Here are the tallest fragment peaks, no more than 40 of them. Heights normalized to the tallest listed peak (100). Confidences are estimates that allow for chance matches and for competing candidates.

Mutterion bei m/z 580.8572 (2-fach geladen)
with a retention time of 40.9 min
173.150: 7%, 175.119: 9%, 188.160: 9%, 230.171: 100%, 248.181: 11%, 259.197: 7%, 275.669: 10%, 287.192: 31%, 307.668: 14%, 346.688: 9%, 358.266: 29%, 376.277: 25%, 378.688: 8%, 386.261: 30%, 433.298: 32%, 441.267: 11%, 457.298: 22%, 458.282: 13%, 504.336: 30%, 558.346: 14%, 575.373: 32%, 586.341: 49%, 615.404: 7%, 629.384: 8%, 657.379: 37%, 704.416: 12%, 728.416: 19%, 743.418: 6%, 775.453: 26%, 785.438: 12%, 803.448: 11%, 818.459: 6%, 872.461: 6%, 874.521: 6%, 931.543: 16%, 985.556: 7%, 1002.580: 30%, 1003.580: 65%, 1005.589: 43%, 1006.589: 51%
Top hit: [TMT6plex]-GVAEAAGK[TMT6plex], probability 99%
Modifications: a TMT 6/10/11-plex tag on the N-terminus and a TMT 6/10/11-plex tag on K8; Matched intensity: 60%; Cleavages seen: 7 of 7; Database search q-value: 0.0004; Protein: Alpha-synuclein (Snca, O55042); Location: 25-32; Cleavage: one end was not made by the enzyme; Order not fixed by the main ion series: none
Fragment ions: 230.171 whole tag | 259.197 a1 | 287.192 b1 | 358.266 a2 | 376.277 y1 | 386.261 b2 | 433.298 y2 | 457.298 b3 | 504.336 y3 | 558.346 y4-NH3 | 575.373 y4 | 586.341 b4 | 629.384 a5 | 657.379 b5 | 704.416 y5 | 728.416 b6 | 775.453 y6 | 785.438 b7 | 874.521 y7

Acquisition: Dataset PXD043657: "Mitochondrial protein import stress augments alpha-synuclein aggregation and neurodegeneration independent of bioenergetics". The sample was sourced from Mus musculus. Recorded for this sample: material: spinal cord, Triton X-100 insoluble fraction; extract: 0.5% Triton X-100 insoluble fraction. The proteins had been digested by trypsin. Note that the instrument was Orbitrap Fusion Lumos.